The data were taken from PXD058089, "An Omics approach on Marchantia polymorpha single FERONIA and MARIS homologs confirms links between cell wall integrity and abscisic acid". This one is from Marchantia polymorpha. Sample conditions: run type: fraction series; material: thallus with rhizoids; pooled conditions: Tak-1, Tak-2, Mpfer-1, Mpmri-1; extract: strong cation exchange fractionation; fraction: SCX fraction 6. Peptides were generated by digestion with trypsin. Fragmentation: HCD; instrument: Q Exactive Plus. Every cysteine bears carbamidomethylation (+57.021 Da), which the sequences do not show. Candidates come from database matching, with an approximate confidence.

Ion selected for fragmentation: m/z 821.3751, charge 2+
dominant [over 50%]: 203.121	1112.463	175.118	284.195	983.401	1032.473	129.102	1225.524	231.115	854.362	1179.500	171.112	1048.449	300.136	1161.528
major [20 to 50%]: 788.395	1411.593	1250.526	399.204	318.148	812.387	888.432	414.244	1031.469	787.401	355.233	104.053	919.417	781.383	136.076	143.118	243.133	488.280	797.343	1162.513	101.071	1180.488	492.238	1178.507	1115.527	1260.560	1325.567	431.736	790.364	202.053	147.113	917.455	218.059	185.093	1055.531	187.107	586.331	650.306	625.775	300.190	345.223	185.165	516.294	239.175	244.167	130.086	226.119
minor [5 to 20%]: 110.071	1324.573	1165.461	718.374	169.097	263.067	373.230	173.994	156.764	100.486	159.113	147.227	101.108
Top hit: MVSVLEEGM(ox)SASTER (confidence 99%)
PTMs: oxidation on M9 | Calculated monoisotopic mass: 1640.7386 Da | Error: -1.8 ppm | Explained intensity: 38% | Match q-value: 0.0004 | Source protein: Era-type G domain-containing protein (AXG93_1040s1460, A0A176VGG6) | Residues: 259-273 | Protein's organism: Marchantia polymorpha | Measured neutral mass: 1640.736 Da | Order not fixed by the main ion series: M1-V2, S10-A11, S12-E14
Interpreted peaks: a2 = 203.121, y10 = 1112.463, y1 = 175.118, y9 = 983.401, y11 = 1225.524, b2 = 231.115, y8 = 854.362, y10-CH4SO = 1048.449, b3-H2O = 300.136, y11-CH4SO = 1161.528, b7 = 788.395, b4-H2O = 399.204, b3 = 318.148, imm(M) = 104.053, y7 = 797.343, y4 = 492.238, y8-CH4SO = 790.364, y6 = 650.306, int. SVL = 300.190